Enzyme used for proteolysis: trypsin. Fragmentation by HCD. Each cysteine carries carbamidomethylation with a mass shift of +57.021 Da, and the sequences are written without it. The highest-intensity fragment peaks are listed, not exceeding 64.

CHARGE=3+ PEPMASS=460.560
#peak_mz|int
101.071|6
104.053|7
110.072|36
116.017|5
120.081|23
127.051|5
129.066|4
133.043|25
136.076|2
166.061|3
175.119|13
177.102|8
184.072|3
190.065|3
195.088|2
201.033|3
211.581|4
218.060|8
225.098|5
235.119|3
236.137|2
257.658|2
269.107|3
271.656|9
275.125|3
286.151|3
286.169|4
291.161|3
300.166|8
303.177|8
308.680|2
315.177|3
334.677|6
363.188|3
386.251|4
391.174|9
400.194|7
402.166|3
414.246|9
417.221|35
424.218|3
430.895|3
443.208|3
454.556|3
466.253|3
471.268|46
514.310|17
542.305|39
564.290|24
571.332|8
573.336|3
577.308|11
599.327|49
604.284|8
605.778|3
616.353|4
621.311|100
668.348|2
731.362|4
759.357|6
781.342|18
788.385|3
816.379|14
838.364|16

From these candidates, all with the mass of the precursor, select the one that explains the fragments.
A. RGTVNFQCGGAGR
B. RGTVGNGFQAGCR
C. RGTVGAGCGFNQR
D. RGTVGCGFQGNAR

Result: C, RGTVGAGCGFNQR. For the b and y ions, the match counts are 5 for A, 5 for B, 18 for C and 6 for D.

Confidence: very high, 99%
Peaks accounted for: Imm-Q 101.071, Imm-F 120.081, int GA 129.066, Imm-C(cam) 133.043, y1 175.119, int GC-CO 190.065, int GC 218.060, b5^2+ 236.137, b6^2+ 271.656, y2-NH3 286.151, b7-H2O^2+ 291.161, b7^2+ 300.166, y2 303.177, b3 315.177, a4 386.251, y6^2+ 391.174, y3-NH3 400.194, b4 414.246, y3 417.221, parent-H2O^3+ 454.556, b5 471.268, a6 514.310, b6 542.305, y4 564.290, a7 571.332, b7 599.327, y5-NH3 604.284, y5 621.311, a8 731.362, b8 759.357, y6 781.342, a9 788.385, b9 816.379, y7 838.364